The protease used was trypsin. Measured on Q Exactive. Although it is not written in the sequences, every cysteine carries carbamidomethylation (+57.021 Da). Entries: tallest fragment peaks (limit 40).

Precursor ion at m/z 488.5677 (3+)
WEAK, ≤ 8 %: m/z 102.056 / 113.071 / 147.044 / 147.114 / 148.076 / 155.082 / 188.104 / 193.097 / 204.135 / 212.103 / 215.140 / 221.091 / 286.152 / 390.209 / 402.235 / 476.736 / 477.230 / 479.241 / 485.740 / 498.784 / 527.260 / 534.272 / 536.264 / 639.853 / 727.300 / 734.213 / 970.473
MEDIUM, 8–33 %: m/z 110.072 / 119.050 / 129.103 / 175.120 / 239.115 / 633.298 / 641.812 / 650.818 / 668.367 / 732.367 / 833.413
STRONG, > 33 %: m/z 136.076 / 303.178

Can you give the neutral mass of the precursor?
The value is 1462.681 Da, the product of (m/z − 1.00728) and 3.

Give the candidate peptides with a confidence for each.
YGTATHTVNTDQR
Match confidence: confident, 99%

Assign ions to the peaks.
imm Y	136.08
y2	303.18
y7	833.41
imm H	110.07
y5	633.30
y6	732.37
y12(2+)	650.82
y12-18(2+)	641.81
internal TH	239.12
y1	175.12
b2	221.09
y8(2+)	485.74
y8-18(2+)	476.74
y8	970.47
y8-17(2+)	477.23
a2	193.10
y9-18(2+)	527.26
y2-17	286.15
y9(2+)	536.26

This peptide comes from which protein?
Galactose oxidase (GAOA, P0CS93, Gibberella zeae), residues 617 to 629 (not unique: other genes encoding it, 2).

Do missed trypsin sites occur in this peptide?
None were missed.